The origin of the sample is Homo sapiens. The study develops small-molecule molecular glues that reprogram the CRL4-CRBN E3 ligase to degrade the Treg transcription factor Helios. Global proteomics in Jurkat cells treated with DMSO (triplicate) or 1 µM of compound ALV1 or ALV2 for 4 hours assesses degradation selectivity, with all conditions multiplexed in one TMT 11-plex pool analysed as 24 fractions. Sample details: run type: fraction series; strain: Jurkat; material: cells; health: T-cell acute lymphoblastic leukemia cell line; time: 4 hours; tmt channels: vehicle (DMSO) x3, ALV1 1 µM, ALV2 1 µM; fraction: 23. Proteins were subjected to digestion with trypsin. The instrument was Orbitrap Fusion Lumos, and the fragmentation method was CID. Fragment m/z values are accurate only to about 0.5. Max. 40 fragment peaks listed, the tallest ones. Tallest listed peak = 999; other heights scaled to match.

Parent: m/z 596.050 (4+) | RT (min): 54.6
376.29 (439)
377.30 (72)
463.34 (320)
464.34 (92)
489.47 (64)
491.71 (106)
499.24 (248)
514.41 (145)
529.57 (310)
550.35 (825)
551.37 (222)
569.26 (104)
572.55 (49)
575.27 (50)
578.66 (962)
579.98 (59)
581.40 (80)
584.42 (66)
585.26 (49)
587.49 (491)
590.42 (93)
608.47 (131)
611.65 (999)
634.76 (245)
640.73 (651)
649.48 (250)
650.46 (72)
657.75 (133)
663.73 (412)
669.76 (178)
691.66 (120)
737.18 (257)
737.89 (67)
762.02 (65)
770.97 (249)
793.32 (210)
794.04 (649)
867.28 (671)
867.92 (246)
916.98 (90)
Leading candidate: (+229.16)-HHYM(+15.99)DGQTPC(+57.02)LFVSSK(+229.16)
P(correct): 0.99
Modified residues: a TMT 6/10/11-plex tag on the N-terminus, oxidation on M4, carbamidomethylation on C10 and a TMT 6/10/11-plex tag on K16
Formula: C99[13C]8H163N25[15N]2O30S2
Explained intensity: 63%
Source protein: Mitochondrial Rho GTPase 2 (RHOT2, Q8IXI1)
Position in protein: 510-525
Measured neutral mass: 2380.171 Da
Peak annotations:
| m/z | ion |
|---|---|
| 376.29 | y1 |
| 377.30 | y1 isotope |
| 463.34 | y2 |
| 464.34 | y2 isotope |
| 491.71 | b10+++ |
| 529.57 | b11+++ |
| 550.35 | y3 |
| 551.37 | y3 isotope |
| 578.66 | b12+++ |
| 608.47 | b8++ |
| 611.65 | b13+++ |
| 640.73 | b14+++ |
| 649.48 | y4 |
| 650.46 | y4 isotope |
| 737.18 | b10++ |
| 793.32 | b11++ |
| 867.28 | b12++ |